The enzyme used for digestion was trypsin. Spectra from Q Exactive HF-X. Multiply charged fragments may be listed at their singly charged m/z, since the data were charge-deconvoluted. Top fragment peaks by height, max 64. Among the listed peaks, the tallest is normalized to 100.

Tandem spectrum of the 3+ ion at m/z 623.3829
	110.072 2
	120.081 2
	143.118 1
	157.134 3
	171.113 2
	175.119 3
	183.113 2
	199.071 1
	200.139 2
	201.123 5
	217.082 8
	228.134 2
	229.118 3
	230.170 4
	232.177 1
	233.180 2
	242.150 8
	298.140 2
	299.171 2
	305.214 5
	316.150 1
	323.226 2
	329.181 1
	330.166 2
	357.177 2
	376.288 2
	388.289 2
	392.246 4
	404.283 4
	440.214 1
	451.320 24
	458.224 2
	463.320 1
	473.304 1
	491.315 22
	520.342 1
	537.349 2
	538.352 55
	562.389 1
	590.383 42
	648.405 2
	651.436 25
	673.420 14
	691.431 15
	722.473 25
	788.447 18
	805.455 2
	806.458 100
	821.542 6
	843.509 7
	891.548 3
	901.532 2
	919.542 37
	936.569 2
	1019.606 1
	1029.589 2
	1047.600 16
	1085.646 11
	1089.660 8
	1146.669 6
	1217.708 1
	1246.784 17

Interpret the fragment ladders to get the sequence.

For precursor m/z 623.3829 and charge 3+: neutral mass 1867.127 Da.

y-ion series, C-terminus onward, starting at 19.018 (water plus a proton):
y1 451.320: +432.302 = K(+304.21)
y2 538.352: +87.032 = S
y3 651.436: +113.084 = L/I
y4 722.473: +71.037 = A
y5 821.542: +99.069 = V
Step from the last y ion to MH+: 1046.59 = an unassigned stretch

We read the b series from the N-terminus, starting from a proton (1.007):
b1 392.246: +391.239 = S with the terminal +304.21
b2 491.315: +99.069 = V
b3 590.383: +99.068 = V
b4 691.431: +101.048 = T
b5 806.458: +115.027 = D
b6 919.542: +113.084 = L/I
b7 1047.600: +128.058 = Q
b8 1146.669: +99.069 = V
b9 1217.708: +71.039 = A
Gap between the last b ion and the whole peptide (MH+, less water): 632.42 = an unassigned stretch

Spectrum assigned to (tmtpro)-SVVTDLQVAISK(tmtpro) (calc. 1867.128 Da). Note that the steps do not separate L from I.

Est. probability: 99%
Peak annotations:
ion	m/z
internal VA-CO	143.12
internal VA	171.11
internal VT-H2O	183.11
internal TD-H2O	199.07
internal QV-CO	200.14
internal VT	201.12
internal TD	217.08
internal QV	228.13
internal DL	229.12
internal LQ	242.15
internal VTD-H2O	298.14
internal QVA	299.17
cleaved tag	305.21
internal VTD	316.15
internal TDL	330.17
internal DLQ	357.18
b1	392.25
y1	451.32
internal TDLQ	458.22
a2	463.32
b2-H2O	473.30
b2	491.32
y2-H2O	520.34
y2	538.35
a3	562.39
b3	590.38
y3	651.44
b4-H2O	673.42
b4	691.43
y4	722.47
b5-H2O	788.45
b5	806.46
y5	821.54
a6	891.55
b6-H2O	901.53
b6	919.54
a7	1019.61
b7-H2O	1029.59
b7	1047.60
b8	1146.67
b9	1217.71